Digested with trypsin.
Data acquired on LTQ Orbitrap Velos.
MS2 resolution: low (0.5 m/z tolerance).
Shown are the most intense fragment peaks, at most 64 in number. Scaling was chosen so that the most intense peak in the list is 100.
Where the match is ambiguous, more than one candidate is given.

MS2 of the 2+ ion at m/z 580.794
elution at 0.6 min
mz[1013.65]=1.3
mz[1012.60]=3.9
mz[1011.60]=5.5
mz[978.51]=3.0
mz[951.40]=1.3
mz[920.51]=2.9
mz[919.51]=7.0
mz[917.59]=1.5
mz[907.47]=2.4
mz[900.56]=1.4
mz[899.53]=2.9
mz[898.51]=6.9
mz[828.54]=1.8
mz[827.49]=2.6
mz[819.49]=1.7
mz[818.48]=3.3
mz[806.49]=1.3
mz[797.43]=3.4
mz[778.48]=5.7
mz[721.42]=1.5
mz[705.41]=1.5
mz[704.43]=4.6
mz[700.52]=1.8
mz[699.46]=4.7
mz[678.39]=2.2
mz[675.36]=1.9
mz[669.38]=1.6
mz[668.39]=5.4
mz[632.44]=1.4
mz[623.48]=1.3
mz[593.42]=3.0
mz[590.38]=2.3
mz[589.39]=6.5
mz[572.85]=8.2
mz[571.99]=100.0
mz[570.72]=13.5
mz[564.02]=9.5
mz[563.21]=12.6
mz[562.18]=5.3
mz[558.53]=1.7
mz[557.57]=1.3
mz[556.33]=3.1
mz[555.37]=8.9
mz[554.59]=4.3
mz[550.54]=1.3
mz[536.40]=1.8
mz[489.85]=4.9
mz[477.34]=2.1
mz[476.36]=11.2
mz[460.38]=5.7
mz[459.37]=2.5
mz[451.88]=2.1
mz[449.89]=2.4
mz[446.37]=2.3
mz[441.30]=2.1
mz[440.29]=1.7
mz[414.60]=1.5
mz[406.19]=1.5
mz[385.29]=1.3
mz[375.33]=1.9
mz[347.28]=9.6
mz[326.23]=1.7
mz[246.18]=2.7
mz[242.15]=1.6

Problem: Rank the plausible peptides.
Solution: QLTNDLETAR
Reliability: secure

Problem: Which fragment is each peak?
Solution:
ion	m/z
y2+	246.18
y3+	347.28
y4+	476.36
y5+	589.39
y6+	704.43
y7+	818.48
y8+	919.51
y8++	460.38
y4-NH3+	459.37
b5-NH3+	555.37
b6-NH3+	668.39
b7-NH3+	797.43
b8-NH3+	898.51
p-H2O++	571.99
y4+ M+1	477.34
b5-NH3+ M+1	556.33
y5+ M+1	590.38
b6-NH3+ M+1	669.38
y6+ M+1	705.41
y7+ M+1	819.49
b8-NH3+ M+1	899.53
y8+ M+1	920.51

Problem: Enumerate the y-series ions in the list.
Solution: y2, y3, y4, y5, y6, y7 and y8.

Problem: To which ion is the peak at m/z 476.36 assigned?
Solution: Peak at m/z 476.36, assigned y4+: the last 4 residues (ETAR), charge 1+.

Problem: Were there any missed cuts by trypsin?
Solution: The peptide contains none.

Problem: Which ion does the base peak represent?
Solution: For m/z 571.99, the assignment is p-H2O++: the whole peptide after loss of water.